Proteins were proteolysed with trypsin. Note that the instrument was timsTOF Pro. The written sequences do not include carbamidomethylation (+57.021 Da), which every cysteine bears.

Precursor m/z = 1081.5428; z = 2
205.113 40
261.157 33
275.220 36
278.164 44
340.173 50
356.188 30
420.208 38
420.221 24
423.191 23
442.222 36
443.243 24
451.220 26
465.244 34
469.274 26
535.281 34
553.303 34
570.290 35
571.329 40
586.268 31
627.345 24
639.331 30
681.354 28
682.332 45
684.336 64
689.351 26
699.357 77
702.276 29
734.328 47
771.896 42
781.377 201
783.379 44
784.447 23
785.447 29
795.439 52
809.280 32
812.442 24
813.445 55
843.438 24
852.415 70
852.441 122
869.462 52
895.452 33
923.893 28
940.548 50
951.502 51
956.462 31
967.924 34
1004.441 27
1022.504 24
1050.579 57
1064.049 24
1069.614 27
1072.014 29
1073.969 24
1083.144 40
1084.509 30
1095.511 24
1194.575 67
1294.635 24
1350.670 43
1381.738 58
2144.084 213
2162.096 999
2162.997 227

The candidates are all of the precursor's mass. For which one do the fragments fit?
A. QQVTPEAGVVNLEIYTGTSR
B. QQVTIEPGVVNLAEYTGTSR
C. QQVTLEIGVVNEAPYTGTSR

Option C: QQVTLEIGVVNEAPYTGTSR. The b and y ions that match come to 3 for A, 4 for B and 12 for C.

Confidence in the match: 90%
Explained peaks: b3 (356.188) | y4 (420.221) | b5-NH3 (553.303) | b6-H2O (681.354) | b6-NH3 (682.332) | y6 (684.336) | b6 (699.357) | y7 (781.377) | b7-NH3 (795.439) | b7 (812.442) | y8 (852.415) | b8-NH3 (852.441) | b8 (869.462) | y17-NH3(2+) (895.452) | b9-NH3 (951.502) | b10-NH3 (1050.579) | y10 (1095.511) | y11 (1194.575) | y13 (1350.670) | b13 (1381.738) | p (2162.096)